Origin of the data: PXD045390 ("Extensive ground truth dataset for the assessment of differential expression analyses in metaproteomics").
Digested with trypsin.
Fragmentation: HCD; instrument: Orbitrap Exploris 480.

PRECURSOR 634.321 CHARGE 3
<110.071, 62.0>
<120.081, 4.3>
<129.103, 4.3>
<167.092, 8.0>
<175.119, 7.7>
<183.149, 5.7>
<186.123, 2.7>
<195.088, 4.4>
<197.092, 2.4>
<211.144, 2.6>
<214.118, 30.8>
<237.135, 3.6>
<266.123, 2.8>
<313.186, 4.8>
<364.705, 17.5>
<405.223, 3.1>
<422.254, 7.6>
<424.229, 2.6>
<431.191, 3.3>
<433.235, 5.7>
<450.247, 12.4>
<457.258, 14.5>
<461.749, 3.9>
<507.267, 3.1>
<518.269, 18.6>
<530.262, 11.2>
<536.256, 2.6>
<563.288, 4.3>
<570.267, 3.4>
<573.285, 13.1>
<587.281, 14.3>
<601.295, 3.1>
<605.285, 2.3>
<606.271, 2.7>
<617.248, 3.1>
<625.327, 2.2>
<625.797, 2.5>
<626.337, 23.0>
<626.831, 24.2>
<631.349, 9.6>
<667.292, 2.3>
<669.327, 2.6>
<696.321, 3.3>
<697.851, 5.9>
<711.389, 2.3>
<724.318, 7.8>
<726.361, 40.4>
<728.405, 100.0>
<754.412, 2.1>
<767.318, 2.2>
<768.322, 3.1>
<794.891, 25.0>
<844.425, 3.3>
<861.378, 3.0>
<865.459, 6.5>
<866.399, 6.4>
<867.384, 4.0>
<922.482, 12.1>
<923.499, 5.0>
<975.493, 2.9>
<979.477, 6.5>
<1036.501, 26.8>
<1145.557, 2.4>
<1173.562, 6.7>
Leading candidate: VNVHGGAC[+57.0215]ALGHPIGASGAR (firm)
Backbone bonds with an ion: 11 of 19; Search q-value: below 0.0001
Assignments:
y1 175.12
y6 518.27
y7 631.35
y8 728.41
y8²⁺ 364.71
y9 865.46
y9²⁺ 433.24
y10 922.48
y10²⁺ 461.75
y15²⁺ 697.85
y16²⁺ 726.36
y17²⁺ 794.89
y17³⁺ 530.26
y18²⁺ 844.43
y18³⁺ 563.29
b2 214.12
b3 313.19
b4 450.25
b5 507.27
b9 866.40
b10 979.48
b11 1036.50
b12 1173.56
b12²⁺ 587.28
y9-H2O²⁺ 424.23
b2-NH3 197.09
a2 186.12
a4 422.25
a12 1145.56
int(HG-CO) 167.09
int(PI-CO) 183.15
int(HG) 195.09
int(PI) 211.14
int(VH) 237.14
int(LGHP) 405.22
imm(H) 110.07